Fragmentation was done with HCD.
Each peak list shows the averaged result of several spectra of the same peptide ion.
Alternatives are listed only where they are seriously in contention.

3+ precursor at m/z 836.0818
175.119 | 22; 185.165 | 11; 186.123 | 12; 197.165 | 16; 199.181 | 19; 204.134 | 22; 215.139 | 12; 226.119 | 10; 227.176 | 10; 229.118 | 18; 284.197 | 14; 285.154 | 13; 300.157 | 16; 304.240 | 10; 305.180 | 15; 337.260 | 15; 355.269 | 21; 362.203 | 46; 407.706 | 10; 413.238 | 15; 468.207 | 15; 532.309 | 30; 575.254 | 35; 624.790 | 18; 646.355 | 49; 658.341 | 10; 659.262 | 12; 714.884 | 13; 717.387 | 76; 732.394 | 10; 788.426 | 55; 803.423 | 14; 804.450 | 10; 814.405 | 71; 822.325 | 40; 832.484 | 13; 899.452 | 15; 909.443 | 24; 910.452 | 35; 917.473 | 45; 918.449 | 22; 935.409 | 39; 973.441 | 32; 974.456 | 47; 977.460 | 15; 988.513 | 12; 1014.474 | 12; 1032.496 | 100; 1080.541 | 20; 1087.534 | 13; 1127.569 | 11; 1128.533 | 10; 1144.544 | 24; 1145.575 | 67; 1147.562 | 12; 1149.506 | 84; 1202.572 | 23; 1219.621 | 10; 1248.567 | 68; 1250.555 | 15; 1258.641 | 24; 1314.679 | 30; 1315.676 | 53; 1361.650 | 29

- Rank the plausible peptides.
  1. KDEDGNYLVDVILDEAANK(+42.01)GTGK (near certain)

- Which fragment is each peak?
  204.134 [y2], 305.180 [y3], 362.203 [y4], 532.309 [y5], 646.355 [y6], 717.387 [y7], 788.426 [y8], 917.473 [y9], 1032.496 [y10], 1145.575 [y11], 659.262 [b6], 822.325 [b7], 935.409 [b8], 468.207 [b8 2+], 1149.506 [b10], 575.254 [b10 2+], 1248.567 [b11], 624.790 [b11 2+], 1361.650 [b12], 186.123 [y2-H2O], 899.452 [y9-H2O], 1014.474 [y10-H2O], 1127.569 [y11-H2O], 226.119 [b2-H2O], 199.181 [internal IL-CO], 227.176 [internal IL], 229.118 [internal LD], 285.154 [internal NK(+42.01)]

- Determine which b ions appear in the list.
  b6, b7, b8, b10, b11 and b12.